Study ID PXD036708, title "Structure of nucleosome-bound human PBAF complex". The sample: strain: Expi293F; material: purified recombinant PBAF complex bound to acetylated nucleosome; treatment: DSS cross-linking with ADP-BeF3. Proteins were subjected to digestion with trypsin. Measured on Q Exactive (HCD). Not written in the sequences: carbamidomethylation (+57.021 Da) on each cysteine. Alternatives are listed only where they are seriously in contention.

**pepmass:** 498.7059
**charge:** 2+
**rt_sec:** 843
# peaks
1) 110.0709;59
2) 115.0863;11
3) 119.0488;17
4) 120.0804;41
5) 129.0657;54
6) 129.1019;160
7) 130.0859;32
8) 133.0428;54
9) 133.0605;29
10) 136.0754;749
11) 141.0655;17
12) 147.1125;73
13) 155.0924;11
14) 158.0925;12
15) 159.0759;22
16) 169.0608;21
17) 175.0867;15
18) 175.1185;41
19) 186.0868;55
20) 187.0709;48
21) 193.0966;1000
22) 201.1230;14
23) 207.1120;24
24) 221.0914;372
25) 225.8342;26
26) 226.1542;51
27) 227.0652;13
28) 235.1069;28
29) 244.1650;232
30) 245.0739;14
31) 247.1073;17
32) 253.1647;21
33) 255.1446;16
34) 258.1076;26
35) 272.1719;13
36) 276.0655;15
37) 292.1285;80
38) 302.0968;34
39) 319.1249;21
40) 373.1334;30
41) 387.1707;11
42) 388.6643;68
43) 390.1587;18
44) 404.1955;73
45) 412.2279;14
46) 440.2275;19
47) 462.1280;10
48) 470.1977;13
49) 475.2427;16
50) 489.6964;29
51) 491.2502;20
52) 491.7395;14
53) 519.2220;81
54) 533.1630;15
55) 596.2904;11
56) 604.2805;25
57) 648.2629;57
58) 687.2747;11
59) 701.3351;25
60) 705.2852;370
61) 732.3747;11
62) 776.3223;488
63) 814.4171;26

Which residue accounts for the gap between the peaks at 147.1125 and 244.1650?
The interval measures 97.0525 and matches proline (P), residue mass 97.0528.

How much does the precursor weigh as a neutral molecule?
The neutral mass is 995.397 Da, from (m/z − 1.00728) × 2.

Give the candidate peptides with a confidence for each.
#1 GYAGEDCPK, confident, 99%

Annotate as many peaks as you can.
{"193.0966": "a2", "136.0754": "immonium Y", "776.3223": "y7", "221.0914": "b2", "705.2852": "y6", "244.1650": "y2", "129.1019": "y1-H2O", "519.2220": "y4", "292.1285": "b3", "147.1125": "y1", "404.1955": "y3", "388.6643": "y7++", "648.2629": "y5", "129.0657": "internal AG", "133.0428": "immonium C(cam)", "226.1542": "y2-H2O", "187.0709": "internal GE", "302.0968": "internal GED", "130.0859": "y1-NH3", "373.1334": "internal AGED", "489.6964": "precursor-H2O++", "235.1069": "internal YA", "258.1076": "internal AGE", "207.1120": "internal YA-CO", "159.0759": "internal GE-CO", "169.0608": "internal GE-H2O", "276.0655": "internal DC", "245.0739": "internal ED", "227.0652": "internal ED-H2O", "470.1977": "y8++", "687.2747": "y6-H2O", "387.1707": "y3-NH3", "462.1280": "internal GEDC"}

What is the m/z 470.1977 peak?
Ion: y8++. m/z: 470.1977. Corresponds to the last 8 residues (YAGEDCPK), charge 2+.

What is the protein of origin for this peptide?
Actin-like protein 6A (ACTL6A, O96019), residues 26 to 34 (not unique: other genes encoding it, 1).

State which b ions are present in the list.
b2 and b3.

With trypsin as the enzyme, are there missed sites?
The peptide contains none.